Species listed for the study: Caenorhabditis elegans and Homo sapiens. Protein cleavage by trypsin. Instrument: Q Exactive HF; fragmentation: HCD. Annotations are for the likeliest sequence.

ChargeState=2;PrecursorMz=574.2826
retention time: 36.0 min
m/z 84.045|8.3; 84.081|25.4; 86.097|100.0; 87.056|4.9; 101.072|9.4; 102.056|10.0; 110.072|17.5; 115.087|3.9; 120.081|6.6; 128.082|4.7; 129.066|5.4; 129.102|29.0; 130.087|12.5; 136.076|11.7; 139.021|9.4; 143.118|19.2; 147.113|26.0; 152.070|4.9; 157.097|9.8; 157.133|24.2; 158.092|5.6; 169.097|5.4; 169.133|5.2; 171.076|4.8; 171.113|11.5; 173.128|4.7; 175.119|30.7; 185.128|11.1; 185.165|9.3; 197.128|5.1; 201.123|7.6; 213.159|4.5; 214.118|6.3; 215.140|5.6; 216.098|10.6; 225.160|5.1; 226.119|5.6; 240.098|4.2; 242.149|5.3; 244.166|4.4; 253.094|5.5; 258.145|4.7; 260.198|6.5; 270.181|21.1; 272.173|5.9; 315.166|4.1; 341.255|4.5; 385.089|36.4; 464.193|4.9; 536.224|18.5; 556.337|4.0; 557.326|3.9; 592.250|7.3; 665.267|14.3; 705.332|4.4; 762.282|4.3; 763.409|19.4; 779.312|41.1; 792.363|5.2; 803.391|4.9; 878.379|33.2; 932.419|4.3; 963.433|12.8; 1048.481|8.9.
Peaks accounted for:
ion	m/z
y1 +R	175.12
y4 +SNC[+57.0215]	536.22
y5 +E	665.27
y6 +N	779.31
y7 +V	878.38
y9 +GI	1048.48
b2 +VG	157.10
b3 +I	270.18
y1-NH3	158.09
y6-NH3	762.28
a2	129.10
int. GI-CO	143.12
int. GI	171.11
int. IV-CO	185.17
int. IV	213.16
int. VN	214.12
immonium E-H2O	84.05
immonium L/I	86.10
immonium N	87.06
immonium E	102.06
Putative peptide: VGIVNESNC[+57.0215]R (confidence 0.99)
PTMs: carbamidomethylation on C9
Monoisotopic mass: 1146.5452 Da
Error: +4.8 ppm
Intensity explained: 50%
Backbone bonds with an ion: 7 of 9
From protein: SUI1 domain-containing protein (eif-1, Q967F1)
Residues: 96-105
Organism: Caenorhabditis elegans
Observed mass: 1146.551 Da
Order taken from the database: S7-C9